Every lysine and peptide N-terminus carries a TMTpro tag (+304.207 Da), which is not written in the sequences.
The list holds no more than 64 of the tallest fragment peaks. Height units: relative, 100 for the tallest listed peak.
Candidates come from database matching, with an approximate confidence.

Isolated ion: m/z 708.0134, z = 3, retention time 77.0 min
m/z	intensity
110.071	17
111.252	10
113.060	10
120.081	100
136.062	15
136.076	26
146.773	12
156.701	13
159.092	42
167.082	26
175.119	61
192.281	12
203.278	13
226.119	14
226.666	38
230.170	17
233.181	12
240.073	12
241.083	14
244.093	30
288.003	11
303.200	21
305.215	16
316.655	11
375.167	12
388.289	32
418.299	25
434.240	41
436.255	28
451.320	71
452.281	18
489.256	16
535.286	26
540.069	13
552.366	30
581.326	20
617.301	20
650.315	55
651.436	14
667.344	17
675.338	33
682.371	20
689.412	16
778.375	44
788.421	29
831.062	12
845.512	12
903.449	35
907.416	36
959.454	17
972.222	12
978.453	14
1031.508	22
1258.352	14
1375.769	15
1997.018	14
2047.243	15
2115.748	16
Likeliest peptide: M[+15.9949]T[-18.0106]DQEAIQDLWQWR 55%; else M[+15.9949]TD[-18.0106]QEAIQDLWQWR 35%
The peaks do not settle the modification site.
Species: Homo sapiens
Neutral mass: 2121.018 Da
Identified fragments under the best match: 175.119 = y1 | 489.256 = y3 | 675.338 = y4 | 788.421 = y5 | 903.449 = y6 | 1031.508 = y7 | 535.286 = b2 | 650.315 = b3 | 778.375 = b4 | 907.416 = b5 | 978.453 = b6 | 159.092 = imm. W | 305.215 = tag ion

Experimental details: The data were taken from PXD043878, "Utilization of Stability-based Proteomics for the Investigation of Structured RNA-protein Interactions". The analysed material came from Homo sapiens. Peptides were generated by digestion with trypsin. Data were collected with HCD fragmentation on Orbitrap Exploris 480.